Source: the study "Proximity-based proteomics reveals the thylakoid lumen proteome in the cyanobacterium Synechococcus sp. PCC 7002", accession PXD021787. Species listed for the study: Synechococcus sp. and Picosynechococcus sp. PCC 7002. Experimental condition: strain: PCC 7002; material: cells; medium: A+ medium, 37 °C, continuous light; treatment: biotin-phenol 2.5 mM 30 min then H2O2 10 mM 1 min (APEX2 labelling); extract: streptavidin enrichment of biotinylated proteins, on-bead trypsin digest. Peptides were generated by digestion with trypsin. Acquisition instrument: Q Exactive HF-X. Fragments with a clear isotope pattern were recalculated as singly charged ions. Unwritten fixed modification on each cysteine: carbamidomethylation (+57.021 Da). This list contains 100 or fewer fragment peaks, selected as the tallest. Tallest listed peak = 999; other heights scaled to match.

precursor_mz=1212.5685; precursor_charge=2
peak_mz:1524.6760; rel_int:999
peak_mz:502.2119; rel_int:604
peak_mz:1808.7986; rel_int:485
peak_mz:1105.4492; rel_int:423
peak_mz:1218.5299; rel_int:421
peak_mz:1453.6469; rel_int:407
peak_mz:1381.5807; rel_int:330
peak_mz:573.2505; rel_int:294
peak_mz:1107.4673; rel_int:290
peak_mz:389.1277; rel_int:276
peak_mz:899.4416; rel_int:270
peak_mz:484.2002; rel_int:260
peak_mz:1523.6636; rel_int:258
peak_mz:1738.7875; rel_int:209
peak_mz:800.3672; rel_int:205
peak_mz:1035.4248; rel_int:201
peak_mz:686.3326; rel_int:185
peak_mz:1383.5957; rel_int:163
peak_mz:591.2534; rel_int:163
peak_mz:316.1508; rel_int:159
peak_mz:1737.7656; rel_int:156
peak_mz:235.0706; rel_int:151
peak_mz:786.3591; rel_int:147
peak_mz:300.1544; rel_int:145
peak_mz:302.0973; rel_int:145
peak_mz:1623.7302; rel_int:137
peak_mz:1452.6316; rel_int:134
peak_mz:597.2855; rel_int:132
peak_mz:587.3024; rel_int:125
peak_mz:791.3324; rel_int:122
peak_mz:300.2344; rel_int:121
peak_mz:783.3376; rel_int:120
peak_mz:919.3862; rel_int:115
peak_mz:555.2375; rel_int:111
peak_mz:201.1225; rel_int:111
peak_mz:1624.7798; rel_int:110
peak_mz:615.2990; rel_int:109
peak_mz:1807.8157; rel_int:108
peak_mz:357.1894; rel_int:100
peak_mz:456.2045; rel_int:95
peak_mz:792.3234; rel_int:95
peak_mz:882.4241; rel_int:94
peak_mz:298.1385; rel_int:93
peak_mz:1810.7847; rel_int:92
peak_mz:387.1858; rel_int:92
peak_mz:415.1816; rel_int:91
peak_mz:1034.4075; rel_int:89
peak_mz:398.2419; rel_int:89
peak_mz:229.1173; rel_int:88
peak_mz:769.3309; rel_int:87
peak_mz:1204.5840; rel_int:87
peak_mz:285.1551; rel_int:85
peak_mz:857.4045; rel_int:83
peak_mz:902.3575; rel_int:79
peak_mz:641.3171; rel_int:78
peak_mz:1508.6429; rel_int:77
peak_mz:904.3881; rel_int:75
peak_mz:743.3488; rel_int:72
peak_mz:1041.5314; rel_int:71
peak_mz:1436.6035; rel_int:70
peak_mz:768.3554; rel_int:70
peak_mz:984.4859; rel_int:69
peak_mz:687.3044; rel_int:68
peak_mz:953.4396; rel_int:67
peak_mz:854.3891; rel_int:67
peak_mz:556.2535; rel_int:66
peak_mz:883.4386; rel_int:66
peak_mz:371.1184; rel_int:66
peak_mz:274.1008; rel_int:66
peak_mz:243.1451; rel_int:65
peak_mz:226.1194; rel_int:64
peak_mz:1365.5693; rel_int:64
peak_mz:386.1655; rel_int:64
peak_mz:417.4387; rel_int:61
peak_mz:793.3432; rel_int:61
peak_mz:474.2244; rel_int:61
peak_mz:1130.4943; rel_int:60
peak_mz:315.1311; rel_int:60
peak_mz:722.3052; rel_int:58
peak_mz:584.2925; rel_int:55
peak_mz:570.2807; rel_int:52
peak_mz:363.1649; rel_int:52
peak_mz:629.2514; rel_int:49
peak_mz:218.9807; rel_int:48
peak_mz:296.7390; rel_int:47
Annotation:
722.3052,y5+
793.3432,y6+ +A
1107.4673,y9+ +ADQ
1383.5957,y11+ +YI
1624.7798,y14+ +VAA
1738.7875,y15+ +N
201.1225,b2+ +LS
316.1508,b3+ +D
387.1858,b4+ +A
502.2119,b5+ +D
615.2990,b6+ +I
686.3326,b7+ +A
800.3672,b8+ +N
899.4416,b9+ +V
1041.5314,b11+ +AA
1204.5840,b12+ +Y
904.3881,y7-NH3+
1508.6429,y13-NH3+
298.1385,b3-H2O+
484.2002,b5-H2O+
597.2855,b6-H2O+
783.3376,b8-NH3+
882.4241,b9-NH3+
953.4396,b10-NH3+
587.3024,a6+
274.1008,internal SDA
285.1551,internal ANV
300.1544,internal ADI
302.0973,internal DAD
315.1311,internal ADQ
357.1894,internal NNK
386.1655,internal ADQA
389.1277,internal SDAD
415.1816,internal DADI
Best match: LSDADIANVAAYIADQAENNKW(+31.99) [85%]; another sequence or form [15%]
Molecular formula: C104H158N28O39
Calculated mass: 2423.1241 Da
Error: -0.7 ppm
Bond coverage: 13 of 21
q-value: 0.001
From protein: Cytochrome c6 (petJ, O30881)
Neutral mass: 2423.122 Da
Stretches of unproven order: L1-S2, A14-Q16, E18-W22